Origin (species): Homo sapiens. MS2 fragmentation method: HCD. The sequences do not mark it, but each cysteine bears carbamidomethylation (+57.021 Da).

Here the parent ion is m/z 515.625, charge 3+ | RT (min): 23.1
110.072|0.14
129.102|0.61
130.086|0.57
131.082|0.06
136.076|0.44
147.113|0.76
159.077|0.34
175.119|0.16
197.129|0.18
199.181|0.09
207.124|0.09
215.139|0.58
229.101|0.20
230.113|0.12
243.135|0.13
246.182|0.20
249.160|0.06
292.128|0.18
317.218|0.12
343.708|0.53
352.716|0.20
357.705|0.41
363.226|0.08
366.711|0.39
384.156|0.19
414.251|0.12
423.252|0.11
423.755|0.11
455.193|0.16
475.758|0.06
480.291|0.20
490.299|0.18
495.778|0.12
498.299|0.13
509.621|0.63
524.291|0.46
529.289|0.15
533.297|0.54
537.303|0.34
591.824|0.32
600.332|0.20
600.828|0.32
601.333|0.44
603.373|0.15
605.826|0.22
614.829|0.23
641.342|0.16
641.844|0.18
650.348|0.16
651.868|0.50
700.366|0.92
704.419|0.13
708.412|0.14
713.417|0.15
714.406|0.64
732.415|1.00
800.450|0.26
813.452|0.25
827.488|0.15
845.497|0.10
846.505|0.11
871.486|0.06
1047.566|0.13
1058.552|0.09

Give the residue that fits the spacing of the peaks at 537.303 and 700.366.
Gap 163.063: tyrosine (Y), residue mass 163.063.

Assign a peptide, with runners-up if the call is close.
ELVRPHIYGYAVK
Reliability: confident

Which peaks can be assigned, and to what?
732.415 -> b6; 700.366 -> y6; 147.113 -> y1; 714.406 -> b6-H2O; 509.621 -> parent-H2O+++; 129.102 -> y1-H2O; 215.139 -> a2; 130.086 -> y1-NH3; 533.297 -> b9++; 651.868 -> y11++; 524.291 -> y9++; 136.076 -> Y immonium; 357.705 -> b6-H2O++; 366.711 -> b6++; 537.303 -> y5; 813.452 -> y7; 614.829 -> b10++; 605.826 -> b10-H2O++; 480.291 -> b4-H2O; 246.182 -> y2; 384.156 -> internal YGY; 292.128 -> internal GYA; 641.844 -> b11-H2O++ 13C; 650.348 -> b11++; 641.342 -> b11-H2O++; 455.193 -> internal YGYA; 827.488 -> b7-H2O; 110.072 -> H immonium; 708.412 -> y12++; 704.419 -> a6; 498.299 -> b4; 1047.566 -> y9; 243.135 -> b2; 317.218 -> y3; 495.778 -> b8-H2O++; 414.251 -> b7-H2O++; 423.755 -> b7++ 13C; 423.252 -> b7++; 845.497 -> b7; 475.758 -> y8++

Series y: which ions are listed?
y1, y2, y3, y5, y6, y7, y8, y9, y11 and y12.

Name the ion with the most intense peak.
Ion b6 is the peak at m/z 732.415: the first 6 residues (ELVRPH), charge 1+.

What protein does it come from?
Thiol S-methyltransferase TMT1A (TMT1A, Q9H8H3), residues 232 to 244.